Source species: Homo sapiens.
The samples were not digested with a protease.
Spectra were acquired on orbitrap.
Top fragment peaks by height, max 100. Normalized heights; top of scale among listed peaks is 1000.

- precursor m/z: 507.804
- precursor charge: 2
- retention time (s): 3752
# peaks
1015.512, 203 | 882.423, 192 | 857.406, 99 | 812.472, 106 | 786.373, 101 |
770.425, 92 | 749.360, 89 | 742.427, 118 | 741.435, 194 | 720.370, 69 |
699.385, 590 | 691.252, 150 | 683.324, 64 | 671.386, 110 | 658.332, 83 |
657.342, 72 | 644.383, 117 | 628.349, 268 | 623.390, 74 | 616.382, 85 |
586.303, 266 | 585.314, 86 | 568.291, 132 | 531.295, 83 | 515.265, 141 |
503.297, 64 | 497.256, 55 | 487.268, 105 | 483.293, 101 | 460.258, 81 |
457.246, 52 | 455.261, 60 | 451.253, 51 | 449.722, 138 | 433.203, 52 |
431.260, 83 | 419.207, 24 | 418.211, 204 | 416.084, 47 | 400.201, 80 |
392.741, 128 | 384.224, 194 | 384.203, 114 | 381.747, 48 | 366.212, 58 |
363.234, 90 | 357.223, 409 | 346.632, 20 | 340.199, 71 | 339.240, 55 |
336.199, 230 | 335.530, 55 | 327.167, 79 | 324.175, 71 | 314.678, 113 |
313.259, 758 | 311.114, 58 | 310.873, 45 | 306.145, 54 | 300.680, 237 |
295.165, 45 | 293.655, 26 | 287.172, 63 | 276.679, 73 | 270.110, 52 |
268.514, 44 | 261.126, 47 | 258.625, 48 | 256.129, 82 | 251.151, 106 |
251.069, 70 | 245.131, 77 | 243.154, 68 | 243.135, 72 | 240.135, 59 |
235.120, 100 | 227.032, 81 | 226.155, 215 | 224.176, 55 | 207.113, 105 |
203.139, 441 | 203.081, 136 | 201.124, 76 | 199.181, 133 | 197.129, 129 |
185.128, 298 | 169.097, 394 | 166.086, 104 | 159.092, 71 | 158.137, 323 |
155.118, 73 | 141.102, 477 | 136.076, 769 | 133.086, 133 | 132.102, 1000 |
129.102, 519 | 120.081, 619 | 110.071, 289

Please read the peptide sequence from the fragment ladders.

From precursor m/z 507.804 and charge 2+, the neutral mass comes to 1013.593 Da.

Beginning at a proton (1.007), read the b ions from the N-terminus:
b2 169.097: +168.090 = a gap consistent with A + P
b3 240.135: +71.038 = A
b4 327.167: +87.032 = S
b5 455.261: +128.094 = K
b6 586.303: +131.042 = M
b7 699.385: +113.082 = L/I
b8 812.472: +113.087 = L/I
Step from the final b ion to the whole peptide (MH+ - H2O): 184.12 = a gap consistent with A + L/I

Combined: (168.090 Da)ASKMLL(184.12 Da). These steps give only the mass of each gap. Read L as L or I.

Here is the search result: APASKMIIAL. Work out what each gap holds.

168.090 Da is AP, whose residues add up to 168.090.
184.12 Da is AL, whose residues add up to 184.121.
Peptide mass: 1013.594 Da (calculated).

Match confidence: high
Explained peaks: 132.102 -> y1 | 203.139 -> y2 | 169.097 -> b2 | 240.135 -> b3 | 327.167 -> b4 | 455.261 -> b5 | 586.303 -> b6 | 293.655 -> b6²⁺ | 699.385 -> b7 | 812.472 -> b8 | 185.128 -> y2-H2O | 568.291 -> b6-H2O | 141.102 -> a2 | 671.386 -> a7 | 256.129 -> internal PAS | 287.172 -> internal ASK | 384.224 -> internal PASK | 418.211 -> internal ASKM | 460.258 -> internal SKMI | 515.265 -> internal PASKM | 628.349 -> internal PASKMI